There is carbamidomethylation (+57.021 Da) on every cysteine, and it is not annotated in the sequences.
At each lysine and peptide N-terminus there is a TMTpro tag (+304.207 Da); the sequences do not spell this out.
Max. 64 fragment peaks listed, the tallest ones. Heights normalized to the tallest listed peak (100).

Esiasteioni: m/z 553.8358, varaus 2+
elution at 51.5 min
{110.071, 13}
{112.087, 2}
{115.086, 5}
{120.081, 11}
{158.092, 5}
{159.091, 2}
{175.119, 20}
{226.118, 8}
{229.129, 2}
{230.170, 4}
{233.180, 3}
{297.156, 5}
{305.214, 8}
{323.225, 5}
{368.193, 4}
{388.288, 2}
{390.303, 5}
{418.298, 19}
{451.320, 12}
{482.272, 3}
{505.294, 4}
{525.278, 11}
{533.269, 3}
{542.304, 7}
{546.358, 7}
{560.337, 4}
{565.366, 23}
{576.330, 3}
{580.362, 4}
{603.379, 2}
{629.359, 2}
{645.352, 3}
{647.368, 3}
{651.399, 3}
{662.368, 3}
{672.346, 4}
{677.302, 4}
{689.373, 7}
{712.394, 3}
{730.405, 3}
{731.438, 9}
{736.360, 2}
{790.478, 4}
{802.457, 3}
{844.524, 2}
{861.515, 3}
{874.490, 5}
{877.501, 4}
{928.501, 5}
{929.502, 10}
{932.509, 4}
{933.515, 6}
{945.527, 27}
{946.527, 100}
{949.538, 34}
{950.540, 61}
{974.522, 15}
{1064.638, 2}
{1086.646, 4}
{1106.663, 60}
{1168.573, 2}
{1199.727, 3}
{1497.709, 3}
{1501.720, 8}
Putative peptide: LFPQAAR, 0.98
Monoisotopic mass: 1105.6569 Da
Precursor error: +0.2 ppm
Intensity explained: 31%
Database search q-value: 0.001
Order taken from the database: P3-Q4
Annotation: imm R-NH3 (112.09), imm F (120.08), y1-NH3 (158.09), y1 (175.12), y2-NH3 (229.13), intact tag (305.21), a1 (390.30), b1 (418.30), y5-NH3 (525.28), y5 (542.30), b2 (565.37), y6-NH3 (672.35), y6 (689.37), b4 (790.48), b5 (861.52), parent (1106.66)

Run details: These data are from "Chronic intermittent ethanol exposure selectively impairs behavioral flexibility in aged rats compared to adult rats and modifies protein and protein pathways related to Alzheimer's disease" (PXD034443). Sampled organism(s): Rattus norvegicus. Sample details: material: hippocampus; time: aged (70 weeks old at start); tmt mix: ethanol gavage and water gavage rats; fraction: 16. The proteins had been digested by trypsin. Tandem mass spectra were obtained on Q Exactive HF.